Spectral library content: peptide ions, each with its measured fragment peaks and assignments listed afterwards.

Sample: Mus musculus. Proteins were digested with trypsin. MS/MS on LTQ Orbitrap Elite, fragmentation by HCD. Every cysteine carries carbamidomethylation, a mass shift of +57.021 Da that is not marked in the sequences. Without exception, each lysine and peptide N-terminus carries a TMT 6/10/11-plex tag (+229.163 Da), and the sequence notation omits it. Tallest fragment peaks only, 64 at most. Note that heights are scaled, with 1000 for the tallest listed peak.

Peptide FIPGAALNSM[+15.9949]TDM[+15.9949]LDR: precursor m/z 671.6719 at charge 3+
(136.076 104),
(157.134 122),
(163.468 83),
(175.119 583) = y1,
(178.209 1000),
(183.149 207),
(185.090 120),
(200.103 219) = int GAA,
(212.103 109),
(230.170 506) = cleaved tag,
(230.448 95),
(273.119 144) = y2-NH3,
(282.182 140),
(290.145 186) = y2,
(315.259 126),
(322.704 113),
(325.395 81),
(343.254 114),
(349.244 198) = a1,
(376.278 198),
(377.237 737) = b1,
(389.169 100),
(389.671 109),
(398.175 359),
(398.678 456),
(433.298 139),
(433.823 90),
(462.328 131) = a2,
(463.826 94),
(464.959 114),
(486.267 226) = y4-CH4SO,
(489.363 163),
(490.323 986) = b2,
(493.118 92),
(510.192 90),
(550.263 129) = y4,
(556.730 218),
(572.393 106),
(616.402 105) = a4,
(643.429 102),
(644.396 639) = b4,
(687.441 283) = a5,
(702.351 100),
(715.431 699) = b5,
(727.567 97),
(754.430 115),
(758.493 98),
(766.336 101) = y6,
(786.472 492) = b6,
(853.505 156),
(869.507 105),
(872.399 174),
(953.391 99),
(986.457 290),
(997.424 123),
(1000.393 96),
(1050.449 103) = y9-CH4SO,
(1135.031 93),
(1187.705 154),
(1382.721 94),
(1412.719 110),
(1615.252 92),
(1657.951 97),
(1961.244 94)
Confidence in the match: 0.99

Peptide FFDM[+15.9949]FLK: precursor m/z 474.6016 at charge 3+
(103.714 24),
(106.982 29),
(110.071 38),
(113.132 28),
(120.081 808) = F immonium,
(146.096 64),
(178.213 964),
(230.170 789) = cleaved tag,
(262.042 76),
(315.258 95),
(343.254 188),
(349.245 139) = a1,
(361.210 73),
(376.277 1000) = y1,
(377.239 229) = b1,
(380.844 66),
(397.512 77),
(412.221 126),
(421.227 154),
(489.361 406) = y2,
(522.217 66),
(524.308 211) = b2,
(537.143 70),
(549.323 71),
(568.513 63),
(597.452 68),
(636.424 91) = y3,
(639.331 899) = b3,
(640.344 140),
(722.364 123),
(786.371 151) = b4,
(833.073 65),
(905.582 75),
(990.181 79),
(1055.533 69),
(1108.815 65),
(1323.061 83),
(1422.637 72)
Confidence in the match: 0.99

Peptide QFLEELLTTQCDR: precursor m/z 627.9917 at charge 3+
(101.071 55) = Q immonium,
(102.055 157) = E immonium,
(110.071 266),
(120.081 468) = F immonium,
(169.096 65),
(175.119 362) = y1,
(178.206 187),
(178.226 73),
(185.092 73),
(211.145 59),
(215.140 67) = int LT,
(226.119 210),
(230.170 413) = cleaved tag,
(231.114 67),
(241.083 69) = int EE-H2O,
(243.136 63) = int LE,
(259.092 86) = int EE,
(273.119 73) = y2-NH3,
(290.147 77) = y2,
(297.194 75),
(298.176 56),
(301.244 78),
(329.238 205),
(330.235 64) = a1,
(333.213 118),
(343.256 117),
(358.229 393) = b1,
(376.276 169),
(400.277 297),
(433.148 104) = y3-NH3,
(442.323 105),
(450.177 138) = y3,
(462.265 59),
(477.304 63) = a2,
(505.298 508) = b2,
(540.372 101),
(555.411 60),
(561.210 73) = y4-NH3,
(568.367 588),
(578.235 148) = y4,
(590.384 69) = a3,
(618.382 420) = b3,
(648.334 101),
(679.284 217) = y5,
(684.453 154),
(708.460 64),
(719.430 61) = a4,
(736.458 65),
(744.302 60),
(747.426 613) = b4,
(761.418 85),
(762.419 86),
(780.329 512) = y6,
(784.519 71),
(793.475 397),
(848.473 158) = a5,
(864.554 55),
(875.406 62) = y7-H2O,
(876.468 1000) = b5,
(892.557 65),
(893.409 208) = y7,
(961.567 76),
(989.543 195) = b6,
(1006.502 61) = y8
Confidence in the match: 0.99

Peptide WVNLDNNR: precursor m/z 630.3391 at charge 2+
(112.087 76) = R-NH3 immonium,
(120.081 70),
(136.075 23),
(158.092 110) = y1-NH3,
(159.092 43) = W immonium,
(173.150 59),
(175.119 346) = y1,
(175.156 39),
(178.204 247),
(178.224 216),
(184.215 22),
(186.153 77),
(188.160 61),
(200.139 75),
(214.118 63) = int VN,
(229.168 49),
(230.170 1000) = cleaved tag,
(260.125 47),
(262.369 27),
(272.133 138) = y2-NH3,
(276.256 48),
(276.919 41),
(278.522 42),
(289.162 72) = y2,
(343.166 46),
(351.258 44),
(352.126 76),
(369.150 57),
(376.275 246),
(386.178 198) = y3-NH3,
(388.252 182) = a1,
(393.235 150),
(403.205 585) = y3,
(416.250 494) = b1,
(417.640 42),
(447.314 56),
(475.341 84),
(487.324 75) = a2,
(506.320 74),
(509.904 42),
(515.319 202) = b2,
(549.361 85),
(601.380 49),
(651.420 48),
(694.709 42),
(712.988 43),
(728.339 63) = y6-NH3,
(742.448 69) = b4,
(745.360 91) = y6,
(770.831 43),
(844.425 145) = y7,
(851.551 52),
(857.475 244) = b5,
(971.508 58) = b6,
(1009.612 48),
(1030.500 126),
(1086.532 64),
(1087.533 73),
(1102.547 392),
(1105.551 205),
(1111.185 49),
(1142.837 42),
(1186.632 48),
(1221.244 40)
Confidence in the match: 0.99